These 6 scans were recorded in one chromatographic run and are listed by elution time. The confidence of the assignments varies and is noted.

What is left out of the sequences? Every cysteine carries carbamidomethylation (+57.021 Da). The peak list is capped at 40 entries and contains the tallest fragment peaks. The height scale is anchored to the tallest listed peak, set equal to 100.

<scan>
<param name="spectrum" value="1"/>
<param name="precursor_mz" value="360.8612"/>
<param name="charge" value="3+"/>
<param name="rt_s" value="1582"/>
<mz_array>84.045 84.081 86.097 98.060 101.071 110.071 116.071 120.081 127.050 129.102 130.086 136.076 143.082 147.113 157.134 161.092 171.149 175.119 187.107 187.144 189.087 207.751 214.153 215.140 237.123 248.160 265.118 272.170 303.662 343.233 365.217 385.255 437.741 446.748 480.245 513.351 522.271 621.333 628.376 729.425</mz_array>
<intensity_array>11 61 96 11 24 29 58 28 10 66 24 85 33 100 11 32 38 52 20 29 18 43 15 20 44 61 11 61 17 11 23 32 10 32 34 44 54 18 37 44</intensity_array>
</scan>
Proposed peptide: STYTDKLPR (confidence 0.99)
Ion assignments:
imm K-NH3 84.081
imm L/I 86.097
imm Y 136.076
a2 161.092
y1 175.119
b2 189.087
y2 272.170
y6^2 365.217
y3 385.255
y7-H2O^2 437.741
y7^2 446.748
y4 513.351
y5 628.376
y6 729.425

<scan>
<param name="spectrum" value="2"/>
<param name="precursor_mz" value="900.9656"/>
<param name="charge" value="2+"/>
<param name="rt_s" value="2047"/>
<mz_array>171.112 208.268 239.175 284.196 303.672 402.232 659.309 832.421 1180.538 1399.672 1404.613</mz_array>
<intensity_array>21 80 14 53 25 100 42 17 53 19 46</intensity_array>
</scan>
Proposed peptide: VALLSHSNFGTSNAPSAK (confidence 0.90)
Ion assignments:
b2 171.112
b3 284.196
y4 402.232
y13^2 659.309
y9 832.421
y12 1180.538
b14 1399.672

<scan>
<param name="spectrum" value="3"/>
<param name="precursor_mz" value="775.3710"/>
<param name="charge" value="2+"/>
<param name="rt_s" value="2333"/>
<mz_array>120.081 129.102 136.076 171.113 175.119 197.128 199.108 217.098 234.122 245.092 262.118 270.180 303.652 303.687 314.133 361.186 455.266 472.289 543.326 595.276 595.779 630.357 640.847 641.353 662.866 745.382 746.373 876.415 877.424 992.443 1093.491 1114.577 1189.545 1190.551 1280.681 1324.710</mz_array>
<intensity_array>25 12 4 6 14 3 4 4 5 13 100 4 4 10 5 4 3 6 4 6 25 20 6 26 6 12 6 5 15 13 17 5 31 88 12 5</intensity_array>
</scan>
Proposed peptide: FNVPTDMGSEPTVR (confidence 0.90)
Ion assignments:
imm F 120.081
int PT-CO 171.113
y1 175.119
int VP 197.128
int PT 199.108
a2 234.122
b2-NH3 245.092
b2 262.118
int PTD 314.133
b3 361.186
y4-NH3 455.266
y4 472.289
y11^2 595.276
y7 745.382
y8 876.415
y11 1189.545

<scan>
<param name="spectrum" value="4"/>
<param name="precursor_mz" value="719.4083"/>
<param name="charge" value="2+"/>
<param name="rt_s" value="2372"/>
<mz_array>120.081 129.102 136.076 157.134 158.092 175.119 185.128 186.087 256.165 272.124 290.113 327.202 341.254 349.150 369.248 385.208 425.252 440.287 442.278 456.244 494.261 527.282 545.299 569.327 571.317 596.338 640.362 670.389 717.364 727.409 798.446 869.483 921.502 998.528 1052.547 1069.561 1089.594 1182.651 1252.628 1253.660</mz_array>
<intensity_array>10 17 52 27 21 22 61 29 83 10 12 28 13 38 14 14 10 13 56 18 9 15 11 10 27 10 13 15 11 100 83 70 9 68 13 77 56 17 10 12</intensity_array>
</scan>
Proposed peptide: ALALAEAAGVEPAVR (confidence 0.99)
Ion assignments:
a2 157.134
y1-NH3 158.092
y1 175.119
b2 185.128
b3 256.165
int AEA 272.124
a4 341.254
b4 369.248
int ALAE 385.208
y4-NH3 425.252
b5 440.287
y4 442.278
b6 569.327
y5 571.317
b7 640.362
y6 670.389
y7 727.409
y8 798.446
y9 869.483
y10 998.528
y11-NH3 1052.547
y11 1069.561
y12 1182.651

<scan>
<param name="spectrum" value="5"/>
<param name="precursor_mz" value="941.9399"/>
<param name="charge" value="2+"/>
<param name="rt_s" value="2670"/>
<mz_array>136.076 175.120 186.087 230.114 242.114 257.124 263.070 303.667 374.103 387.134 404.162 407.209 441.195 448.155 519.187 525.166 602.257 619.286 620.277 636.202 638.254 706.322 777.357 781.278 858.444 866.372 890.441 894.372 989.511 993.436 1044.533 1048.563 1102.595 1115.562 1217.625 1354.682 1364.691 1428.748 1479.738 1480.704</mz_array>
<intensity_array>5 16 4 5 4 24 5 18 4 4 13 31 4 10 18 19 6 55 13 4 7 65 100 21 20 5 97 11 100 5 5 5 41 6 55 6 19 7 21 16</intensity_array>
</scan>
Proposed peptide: AGQM[+15.9949]DFDIVIASPDTMR (confidence 0.99)
Ion assignments:
y1 175.120
int GQ 186.087
b3 257.124
int M[+15.9949]D 263.070
b4-NH3 387.134
b4 404.162
y3 407.209
b5 519.187
int M[+15.9949]DFD 525.166
y5-NH3 602.257
y5 619.286
y6 706.322
y7 777.357
b7 781.278
a8 866.372
y8 890.441
b8 894.372
y9 989.511
b9 993.436
y10 1102.595
y11 1217.625
y12 1364.691

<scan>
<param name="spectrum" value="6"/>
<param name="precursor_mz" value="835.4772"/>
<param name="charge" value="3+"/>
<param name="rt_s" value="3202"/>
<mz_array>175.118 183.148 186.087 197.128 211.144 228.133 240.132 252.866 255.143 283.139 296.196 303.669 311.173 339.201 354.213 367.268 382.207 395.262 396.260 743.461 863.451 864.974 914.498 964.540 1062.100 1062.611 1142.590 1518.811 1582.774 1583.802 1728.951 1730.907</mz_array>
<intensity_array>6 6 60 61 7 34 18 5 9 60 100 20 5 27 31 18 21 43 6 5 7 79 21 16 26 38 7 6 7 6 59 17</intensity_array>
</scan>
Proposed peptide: ANPVPVVVPIGAEENFKGVVDLIK (confidence 0.45) or ANPVPVVVPIGAEENFKGVVDLLK (confidence 0.45)
The sequence fits with Ile and with Leu.
Ion assignments, taking the likeliest candidate:
int PI-CO 183.148
b2 186.087
int PV 197.128
int PI 211.144
a3 255.143
b3 283.139
int VPV 296.196
int NPV 311.173
int PIGA 339.201
a4 354.213
b4 382.207
int VPVV 395.262
y7 743.461
y16^2 864.974
y17^2 914.498
y20^2 1062.100
y20^2 isotope 1062.611
y14 1518.811
y16 1728.951

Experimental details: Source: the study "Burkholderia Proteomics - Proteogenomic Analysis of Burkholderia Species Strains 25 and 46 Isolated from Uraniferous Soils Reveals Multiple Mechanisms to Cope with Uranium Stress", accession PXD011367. The sample was prepared from Burkholderia sp. H5.7(2011). Conditions of this sample: strain: SRS-46; genome: SAMN08567954; material: cells; treatment: uranyl nitrate; dose: 1000 µM uranium; time: 1 day; medium: 4 M medium with 0.04% yeast extract. The digest was prepared with trypsin. Analysis was carried out on Q Exactive.